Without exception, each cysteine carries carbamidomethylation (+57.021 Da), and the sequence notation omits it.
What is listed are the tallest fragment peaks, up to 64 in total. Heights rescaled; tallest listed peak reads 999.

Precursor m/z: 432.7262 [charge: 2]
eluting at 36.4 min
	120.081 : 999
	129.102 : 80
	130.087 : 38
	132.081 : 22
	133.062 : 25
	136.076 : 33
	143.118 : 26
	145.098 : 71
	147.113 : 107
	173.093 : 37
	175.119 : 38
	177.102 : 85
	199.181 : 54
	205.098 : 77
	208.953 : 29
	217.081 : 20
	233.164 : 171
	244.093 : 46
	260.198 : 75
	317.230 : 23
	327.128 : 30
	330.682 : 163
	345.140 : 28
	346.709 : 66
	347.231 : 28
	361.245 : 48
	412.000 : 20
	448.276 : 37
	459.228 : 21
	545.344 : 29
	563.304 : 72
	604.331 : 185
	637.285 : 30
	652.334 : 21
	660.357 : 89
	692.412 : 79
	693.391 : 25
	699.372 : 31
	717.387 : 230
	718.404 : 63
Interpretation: FGPDTSLK (prob. 0.99)
PTMs: none; Molecular formula: C39H61N9O13; Theoretical neutral mass: 863.4389 Da; Explained intensity: 64%; Protein: S-methylmethionine--homocysteine S-methyltransferase BHMT2 (BHMT2, Q9H2M3); Protein positions: 210-217; Organism: Homo sapiens; Measured neutral mass: 863.438 Da
Marked peaks: {"immonium F": 120.08, "y1-H2O": 129.10, "y1-NH3": 130.09, "y1": 147.11, "a2": 177.10, "b2": 205.10, "DT internal": 217.08, "y2": 260.20, "y6++": 330.68, "y3": 347.23, "y4": 448.28, "y5": 563.30, "y6": 660.36, "y7-H2O": 699.37, "y7": 717.39}

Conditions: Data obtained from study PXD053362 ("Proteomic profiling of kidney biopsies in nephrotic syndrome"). The origin of the sample is Homo sapiens. The protease used was trypsin. Fragmentation by HCD; spectra measured on Orbitrap Exploris 480.